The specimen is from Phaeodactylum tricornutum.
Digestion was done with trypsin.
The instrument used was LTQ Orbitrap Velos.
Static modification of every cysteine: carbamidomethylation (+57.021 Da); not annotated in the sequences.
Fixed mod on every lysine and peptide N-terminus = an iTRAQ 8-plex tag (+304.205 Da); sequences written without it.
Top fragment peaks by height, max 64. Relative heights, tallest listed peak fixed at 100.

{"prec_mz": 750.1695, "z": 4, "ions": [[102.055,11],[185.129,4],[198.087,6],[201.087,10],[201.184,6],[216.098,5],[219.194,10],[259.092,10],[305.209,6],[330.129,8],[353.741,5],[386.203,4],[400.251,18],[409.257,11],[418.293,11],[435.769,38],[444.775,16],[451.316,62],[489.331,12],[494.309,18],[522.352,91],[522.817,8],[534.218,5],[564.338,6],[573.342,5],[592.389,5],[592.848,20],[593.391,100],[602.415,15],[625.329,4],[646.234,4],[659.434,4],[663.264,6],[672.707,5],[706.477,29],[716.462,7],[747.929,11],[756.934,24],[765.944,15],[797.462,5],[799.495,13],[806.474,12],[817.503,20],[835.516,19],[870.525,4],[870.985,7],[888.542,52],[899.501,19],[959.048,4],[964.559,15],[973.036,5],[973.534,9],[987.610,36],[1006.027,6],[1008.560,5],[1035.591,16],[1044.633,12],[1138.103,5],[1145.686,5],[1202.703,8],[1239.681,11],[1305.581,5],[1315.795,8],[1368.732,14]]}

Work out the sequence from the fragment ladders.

Converting the precursor at m/z 750.1695 (4+) to neutral mass gives 2996.649 Da.

y ions: C-terminus first, starting mass water plus a proton (19.018):
y1 451.316: +432.298 = K(+304.21)
y2 522.352: +71.036 = A
y3 593.391: +71.039 = A
y4 706.477: +113.086 = L/I
y5 835.516: +129.039 = E
y6 964.559: +129.043 = E
y7 1035.591: +71.032 = A
y9 1239.681: +204.090 = a gap (could be F + G, in either order)
y10 1368.732: +129.051 = E
Delta mass, final y ion to intact peptide (MH+): 1628.92 = a stretch of undetermined residues

The b series is read from the N-terminus and starts from a proton (1.007):
b1 418.293: +417.286 = L/I with the terminal +304.21
b2 489.331: +71.038 = A
b3 602.415: +113.084 = L/I
b4 659.434: +57.019 = G
b5 716.462: +57.028 = G
b6 817.503: +101.041 = T
b7 888.542: +71.039 = A
b8 987.610: +99.068 = V
b9 1044.633: +57.023 = G
b10 1145.686: +101.053 = T
b11 1202.703: +57.017 = G
b12 1315.795: +113.092 = L/I

b 1315.795 plus y 1368.732 differs from the neutral mass plus two protons by 314.14 = a gap (could be Q + W, in either order)

What the steps support is LALGGTAVGTGL[314.14 Da]E[204.090 Da]AEELAAK; they leave the rest open. Any L could be I.

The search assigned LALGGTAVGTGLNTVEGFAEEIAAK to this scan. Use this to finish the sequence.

NTV accounts for the 314.14 gap (calc. 314.159).
GF accounts for the 204.090 gap (calc. 204.090).
The whole peptide comes to 2996.664 Da, against 2996.649 measured.

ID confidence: almost certain, 99%
Ions assigned:
593.391,y3
522.352,y2
451.316,y1
888.542,b7
987.610,b8
706.477,y4
817.503,b6
835.516,y5
1035.591,y7
964.559,y6
602.415,b3
1368.732,y10
799.495,b6-H2O
489.331,b2
1044.633,b9
418.293,b1
409.257,y5-H2O++
1239.681,y9
102.055,imm. E
201.087,int. AE
259.092,int. EE
1202.703,b11
330.129,int. AEE
1315.795,b12
716.462,b5
1006.027,y17++
305.209,tag ion
198.087,int. NT-H2O
216.098,int. NT
1145.686,b10
353.741,y4++
386.203,int. TGLN
870.525,b7-H2O
659.434,b4
185.129,int. AL